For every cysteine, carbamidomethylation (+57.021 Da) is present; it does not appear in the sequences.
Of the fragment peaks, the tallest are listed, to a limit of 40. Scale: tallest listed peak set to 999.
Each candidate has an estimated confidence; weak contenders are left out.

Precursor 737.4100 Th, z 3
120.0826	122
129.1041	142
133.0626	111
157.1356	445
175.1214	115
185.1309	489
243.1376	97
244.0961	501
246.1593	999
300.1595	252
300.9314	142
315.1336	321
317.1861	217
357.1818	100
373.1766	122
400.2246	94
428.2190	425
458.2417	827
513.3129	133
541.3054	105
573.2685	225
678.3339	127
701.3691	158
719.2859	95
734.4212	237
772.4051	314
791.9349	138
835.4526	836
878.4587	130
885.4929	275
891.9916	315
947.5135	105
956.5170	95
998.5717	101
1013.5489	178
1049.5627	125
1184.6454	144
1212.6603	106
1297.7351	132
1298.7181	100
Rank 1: IADQISDGILDAILAKDPDAR (90%)
Molecular formula: C95H160N26O34; Bond coverage: 16 of 20; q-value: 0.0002; From protein: S-adenosylmethionine synthase (metK, A0AAW9K2M7); Position in protein: 20-40; Organism: Carnobacterium maltaromaticum; Observed mass: 2209.208 Da; Order taken from the database: I1-A2, G8-I9, D11-A12, P18-D19
Annotated peaks:
157.1356: a2
175.1214: y1
185.1309: b2
244.0961: DQ internal
246.1593: y2
300.1595: b3
315.1336: ADQ internal
357.1818: DQI internal
373.1766: ISDG internal
400.2246: a4
428.2190: b4
458.2417: y4
513.3129: a5
541.3054: b5
573.2685: y5
701.3691: y6
734.4212: y14++
772.4051: y7
791.9349: y15++
835.4526: y16++
885.4929: y8
891.9916: y17++
947.5135: y18-NH3++
998.5717: y9
1013.5489: y19++
1184.6454: y11
1297.7351: y12

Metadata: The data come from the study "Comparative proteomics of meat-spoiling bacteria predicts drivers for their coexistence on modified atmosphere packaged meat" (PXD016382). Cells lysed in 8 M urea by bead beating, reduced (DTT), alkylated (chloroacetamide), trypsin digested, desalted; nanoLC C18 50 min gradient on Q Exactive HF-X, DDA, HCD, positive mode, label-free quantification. Experimental condition: material: bacterial cells; medium: meat simulation medium; time: exponential growth phase. Proteins were cut into peptides with trypsin. Fragment spectra were generated by HCD and measured on Q Exactive HF-X.